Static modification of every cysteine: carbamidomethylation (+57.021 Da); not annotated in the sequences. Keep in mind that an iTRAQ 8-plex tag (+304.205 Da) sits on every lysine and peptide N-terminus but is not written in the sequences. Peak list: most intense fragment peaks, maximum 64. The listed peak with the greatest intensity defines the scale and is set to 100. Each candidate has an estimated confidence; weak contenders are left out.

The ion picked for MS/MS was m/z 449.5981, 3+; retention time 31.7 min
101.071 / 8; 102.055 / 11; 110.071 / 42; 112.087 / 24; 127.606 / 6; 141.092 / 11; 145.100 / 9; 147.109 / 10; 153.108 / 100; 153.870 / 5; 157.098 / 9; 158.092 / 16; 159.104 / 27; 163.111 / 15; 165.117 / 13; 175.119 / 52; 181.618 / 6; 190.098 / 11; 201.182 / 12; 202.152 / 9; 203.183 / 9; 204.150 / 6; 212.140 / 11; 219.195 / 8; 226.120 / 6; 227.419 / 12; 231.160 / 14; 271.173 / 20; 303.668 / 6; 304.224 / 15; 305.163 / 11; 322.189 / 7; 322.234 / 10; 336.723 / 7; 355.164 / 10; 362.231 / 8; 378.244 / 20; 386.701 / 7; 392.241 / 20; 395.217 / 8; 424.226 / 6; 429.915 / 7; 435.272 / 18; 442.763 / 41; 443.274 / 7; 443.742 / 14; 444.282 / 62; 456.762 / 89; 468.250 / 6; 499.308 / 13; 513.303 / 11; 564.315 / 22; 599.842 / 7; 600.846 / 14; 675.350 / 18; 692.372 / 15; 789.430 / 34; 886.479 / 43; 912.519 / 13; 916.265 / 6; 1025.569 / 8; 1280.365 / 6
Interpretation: RPPQELFR 99%
Modified residues: only the fixed ones
Formula: C54[13C]7H99N18[15N]O15
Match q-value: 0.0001
Protein's organism: Capra hircus
Residues the ladder does not order: none
Labelled peaks: {"y1 +R": 175.12, "y2 +F": 322.19, "y3 +L": 435.27, "y4 +E": 564.32, "y5 +Q": 692.37, "y6 +P": 789.43, "y6++": 395.22, "y7 +P": 886.48, "y7++": 443.74, "b1++ +R": 231.16, "b4++ +PPQ": 392.24, "b5 +E": 912.52, "b5++": 456.76, "b6++ +L": 513.30, "y1-NH3": 158.09, "y2-NH3": 305.16, "y5-NH3": 675.35, "y6-NH3++": 386.70, "b2-NH3++": 271.17, "int PQ": 226.12, "int PQE": 355.16, "immonium Q": 101.07, "immonium E": 102.06, "immonium R-NH3": 112.09}

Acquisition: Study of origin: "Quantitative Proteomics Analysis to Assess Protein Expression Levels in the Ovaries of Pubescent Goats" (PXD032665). The sample analysed here came from Capra hircus. Recorded for this sample: strain: Anhui white goat; material: ovary; itraq mix: prepubertal and pubertal ovaries. Cleaved with trypsin. Instrument used: Q Exactive HF.